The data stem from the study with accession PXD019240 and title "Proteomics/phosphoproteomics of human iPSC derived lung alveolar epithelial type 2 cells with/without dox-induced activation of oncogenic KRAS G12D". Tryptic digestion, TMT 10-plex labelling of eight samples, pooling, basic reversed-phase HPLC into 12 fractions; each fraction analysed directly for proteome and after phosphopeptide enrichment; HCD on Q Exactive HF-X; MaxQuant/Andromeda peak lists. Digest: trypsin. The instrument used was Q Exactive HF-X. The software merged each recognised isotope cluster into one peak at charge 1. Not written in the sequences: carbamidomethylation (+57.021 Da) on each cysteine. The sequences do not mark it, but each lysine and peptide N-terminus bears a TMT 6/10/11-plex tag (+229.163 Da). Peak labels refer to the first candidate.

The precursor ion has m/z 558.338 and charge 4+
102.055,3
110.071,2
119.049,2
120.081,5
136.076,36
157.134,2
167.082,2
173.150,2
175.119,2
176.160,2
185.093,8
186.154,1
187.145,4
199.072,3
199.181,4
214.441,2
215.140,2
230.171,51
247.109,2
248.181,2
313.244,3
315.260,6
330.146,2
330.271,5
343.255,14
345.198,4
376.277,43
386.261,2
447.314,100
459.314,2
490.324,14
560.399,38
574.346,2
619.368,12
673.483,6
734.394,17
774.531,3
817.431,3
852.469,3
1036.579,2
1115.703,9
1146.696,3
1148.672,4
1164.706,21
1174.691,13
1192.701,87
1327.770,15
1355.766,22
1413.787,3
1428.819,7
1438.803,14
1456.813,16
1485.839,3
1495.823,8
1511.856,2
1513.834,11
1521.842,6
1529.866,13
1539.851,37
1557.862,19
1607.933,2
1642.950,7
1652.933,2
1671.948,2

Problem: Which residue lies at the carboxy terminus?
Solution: Lysine, written K.

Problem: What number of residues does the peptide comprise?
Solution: 13 amino acid residues.

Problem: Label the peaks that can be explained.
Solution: immonium E (102.055); immonium F (120.081); immonium Y (136.076); TL-CO internal (187.145); TL internal (215.140); whole tag (230.171); a1 (315.260); b1 (343.255); y1 (376.277); y2 (447.314); TK internal (459.314); b2 (490.324); y3 (560.399); b3 (619.368); y4 (673.483); b4 (734.394); y5 (774.531); b5-H2O (817.431); a6 (1164.706); b6-H2O (1174.691); b6 (1192.701); a7 (1327.770); b7 (1355.766); a8 (1428.819); b8-H2O (1438.803); b8 (1456.813); a9 (1529.866); b9-H2O (1539.851); b9 (1557.862); b10-H2O (1652.933)

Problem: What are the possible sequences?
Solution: LFEDTKYTTLIAK - confident, 99%

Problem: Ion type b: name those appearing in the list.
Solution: b1, b2, b3, b4, b6, b7, b8 and b9.